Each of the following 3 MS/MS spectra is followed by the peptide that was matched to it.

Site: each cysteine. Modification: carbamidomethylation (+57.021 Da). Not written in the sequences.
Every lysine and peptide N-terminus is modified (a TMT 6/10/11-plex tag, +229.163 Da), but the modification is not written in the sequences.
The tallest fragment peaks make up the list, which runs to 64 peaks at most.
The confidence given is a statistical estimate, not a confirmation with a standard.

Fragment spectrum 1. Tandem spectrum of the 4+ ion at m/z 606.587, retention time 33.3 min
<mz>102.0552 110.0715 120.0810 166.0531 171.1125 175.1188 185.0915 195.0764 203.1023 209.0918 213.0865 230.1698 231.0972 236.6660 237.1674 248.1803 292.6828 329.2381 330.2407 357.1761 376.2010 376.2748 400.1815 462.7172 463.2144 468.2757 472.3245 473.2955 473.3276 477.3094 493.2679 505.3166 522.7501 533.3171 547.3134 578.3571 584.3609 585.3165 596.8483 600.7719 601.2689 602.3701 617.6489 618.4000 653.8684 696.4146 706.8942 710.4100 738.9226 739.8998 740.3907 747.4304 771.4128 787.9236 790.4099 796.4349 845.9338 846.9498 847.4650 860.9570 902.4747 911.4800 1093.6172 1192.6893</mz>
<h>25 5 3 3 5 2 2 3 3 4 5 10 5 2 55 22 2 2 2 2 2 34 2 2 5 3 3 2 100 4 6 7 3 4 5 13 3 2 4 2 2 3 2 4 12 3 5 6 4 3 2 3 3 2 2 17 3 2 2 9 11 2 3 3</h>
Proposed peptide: LGADAVSLHVNLGDETEPK (prob. 99%)
Modified residues: only the fixed ones; Backbone bonds with an ion: 10 of 18; Precursor neutral mass: 2422.319 Da; Order not fixed by the main ion series: L1-H9
Labelled peaks: y_1+ at 376.27; y_2+ at 473.33; y_2++ at 237.17; y_3+ at 602.37; b_9+ at 1093.62; b_9++ at 547.31; b_10+ at 1192.69; b_10++ at 596.85; b_11++ at 653.87; b_12++ at 710.41; b_13++ at 738.92; b_14++ at 796.43; b_15++ at 860.96; b_16++ at 911.48; y_3-H2O+ at 584.36; y_3-H2O++ at 292.68; b_14-NH3++ at 787.92; b_16-H2O++ at 902.47; internal AV at 171.11; internal ET-CO at 203.10; internal ET-H2O at 213.09; internal ET at 231.10; internal ADAV at 357.18; internal NLGD at 400.18; immonium E at 102.06; immonium H at 110.07; whole tag at 230.17

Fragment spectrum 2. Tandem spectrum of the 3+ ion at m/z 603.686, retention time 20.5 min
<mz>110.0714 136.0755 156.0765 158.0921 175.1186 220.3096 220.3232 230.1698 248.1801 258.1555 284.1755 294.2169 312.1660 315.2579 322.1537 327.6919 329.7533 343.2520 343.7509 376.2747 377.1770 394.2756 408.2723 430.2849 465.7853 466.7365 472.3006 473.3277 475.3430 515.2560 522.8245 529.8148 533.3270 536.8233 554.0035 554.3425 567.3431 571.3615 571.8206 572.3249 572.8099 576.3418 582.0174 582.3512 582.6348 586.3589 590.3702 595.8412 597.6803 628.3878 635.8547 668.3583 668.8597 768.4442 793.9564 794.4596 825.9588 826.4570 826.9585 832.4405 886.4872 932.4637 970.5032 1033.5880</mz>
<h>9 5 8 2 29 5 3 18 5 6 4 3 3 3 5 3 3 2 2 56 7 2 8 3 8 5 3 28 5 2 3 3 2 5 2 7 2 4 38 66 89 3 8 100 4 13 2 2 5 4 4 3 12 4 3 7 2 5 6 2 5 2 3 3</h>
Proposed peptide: KVEQEM[Oxidation]DVK (prob. 90%)
Modified residues: oxidation on M6; Backbone bonds with an ion: 8 of 8; Precursor neutral mass: 1808.036 Da; Order not fixed by the main ion series: none
Labelled peaks: y_1+ at 376.27; y_2+ at 475.34; y_3+ at 590.37; b_1++ at 294.22; b_2++ at 343.75; b_3++ at 408.27; b_4++ at 472.30; b_5++ at 536.82; parent-CH4SO+++ at 582.35; parent-H2O+++ at 597.68; whole tag at 230.17

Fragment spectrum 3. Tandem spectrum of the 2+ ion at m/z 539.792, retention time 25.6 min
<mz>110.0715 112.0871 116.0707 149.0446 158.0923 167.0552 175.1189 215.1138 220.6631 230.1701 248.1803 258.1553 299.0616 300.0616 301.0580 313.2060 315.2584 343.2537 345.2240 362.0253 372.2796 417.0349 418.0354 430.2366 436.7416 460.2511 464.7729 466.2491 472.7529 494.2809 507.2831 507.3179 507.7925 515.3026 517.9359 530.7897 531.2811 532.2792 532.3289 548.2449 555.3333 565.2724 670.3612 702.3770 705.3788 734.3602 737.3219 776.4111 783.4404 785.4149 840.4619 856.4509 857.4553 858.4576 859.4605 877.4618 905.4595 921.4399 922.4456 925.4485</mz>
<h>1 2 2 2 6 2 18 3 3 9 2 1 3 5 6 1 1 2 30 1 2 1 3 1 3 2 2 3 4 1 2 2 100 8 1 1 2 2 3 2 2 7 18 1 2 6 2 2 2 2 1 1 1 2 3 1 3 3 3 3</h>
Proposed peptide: M[Oxidation]LEDLGR (prob. 99%)
Modified residues: oxidation on M1; Backbone bonds with an ion: 4 of 6; Precursor neutral mass: 1077.569 Da; Order not fixed by the main ion series: L2-E3, L5-G6
Labelled peaks: y_1+ at 175.12; y_3+ at 345.22; y_4+ at 460.25; y_6+ at 702.38; b_4+ at 734.36; y_1-NH3+ at 158.09; y_2-NH3+ at 215.11; b_3-CH4SO+ at 555.33; b_4-CH4SO+ at 670.36; b_5-CH4SO+ at 783.44; b_6-CH4SO+ at 840.46; parent-CH4SO++ at 507.79; parent-H2O++ at 530.79; parent-NH3++ at 531.28; immonium R-NH3 at 112.09; whole tag at 230.17

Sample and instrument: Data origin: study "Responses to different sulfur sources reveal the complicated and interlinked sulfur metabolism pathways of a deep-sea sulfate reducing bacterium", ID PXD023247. The biological material was derived from Oceanidesulfovibrio marinus. A sulfate-reducing bacterium isolated from deep-sea cold seep sediment was grown in sulfate-reducing medium with different added sulfur sources (sulfate, thiosulfate, sulfite, sulfide) or incubated in situ at a cold seep versus the laboratory, and its proteome was compared by TMT-labelled quantitative proteomics. The runs are high-pH reverse-phase fractions of a pooled TMT-labelled peptide mixture. Conditions of this sample: run type: fraction series; strain: CS1; material: cells. For digestion, trypsin was used. Measured on Q Exactive Plus (HCD).